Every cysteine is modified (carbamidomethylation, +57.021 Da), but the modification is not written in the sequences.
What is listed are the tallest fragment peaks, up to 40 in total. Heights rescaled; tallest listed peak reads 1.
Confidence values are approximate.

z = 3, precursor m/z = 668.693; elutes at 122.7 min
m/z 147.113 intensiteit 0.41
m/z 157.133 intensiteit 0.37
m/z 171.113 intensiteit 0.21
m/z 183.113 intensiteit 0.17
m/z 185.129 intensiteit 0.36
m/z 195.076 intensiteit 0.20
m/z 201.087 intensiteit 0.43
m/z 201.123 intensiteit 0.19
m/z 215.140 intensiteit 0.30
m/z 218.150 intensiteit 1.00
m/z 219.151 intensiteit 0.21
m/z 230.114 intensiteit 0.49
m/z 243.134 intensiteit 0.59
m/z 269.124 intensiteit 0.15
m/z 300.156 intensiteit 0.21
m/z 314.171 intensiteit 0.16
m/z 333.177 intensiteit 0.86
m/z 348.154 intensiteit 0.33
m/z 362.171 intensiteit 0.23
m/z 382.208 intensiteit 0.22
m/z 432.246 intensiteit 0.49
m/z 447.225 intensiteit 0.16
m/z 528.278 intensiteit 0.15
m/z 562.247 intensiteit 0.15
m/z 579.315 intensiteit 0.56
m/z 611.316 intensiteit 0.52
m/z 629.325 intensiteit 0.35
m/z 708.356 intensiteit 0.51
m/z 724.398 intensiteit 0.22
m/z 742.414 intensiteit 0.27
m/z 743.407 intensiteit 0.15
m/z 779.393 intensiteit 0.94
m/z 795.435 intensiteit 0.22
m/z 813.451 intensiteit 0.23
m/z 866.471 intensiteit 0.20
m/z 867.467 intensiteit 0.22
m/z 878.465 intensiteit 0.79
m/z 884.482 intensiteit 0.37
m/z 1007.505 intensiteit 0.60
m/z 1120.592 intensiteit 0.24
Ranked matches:
1. TQGGAITLAALEVAEFVDAK, probability 0.99
Modifications: none
Calculated mass: 2003.0575 Da
Neutral mass: 2003.057 Da
Labelled peaks: 147.113 [y1], 157.133 [internal AI-CO], 171.113 [internal VA], 185.129 [internal AI], 201.087 [internal AE], 201.123 [y2-NH3], 215.140 [internal IT], 218.150 [y2], 219.151 [y2 iso1], 230.114 [b2], 243.134 [internal LE], 269.124 [b3-H2O], 300.156 [internal EVA], 314.171 [internal ALE], 333.177 [y3], 348.154 [internal AEF], 362.171 [internal FVD], 432.246 [y4], 447.225 [internal VAEF], 528.278 [b6], 579.315 [y5], 611.316 [b7-H2O], 629.325 [b7], 708.356 [y6], 724.398 [b8-H2O], 742.414 [b8], 779.393 [y7], 813.451 [b9], 866.471 [b10-H2O], 867.467 [b10-H2O iso1], 878.465 [y8], 884.482 [b10], 1007.505 [y9], 1120.592 [y10]

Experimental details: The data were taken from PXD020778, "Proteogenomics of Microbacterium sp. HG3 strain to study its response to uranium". The sample analysed here came from Microbacterium sp. Recorded for this sample: strain: HG3. Protease used: trypsin. The instrument was Q Exactive HF.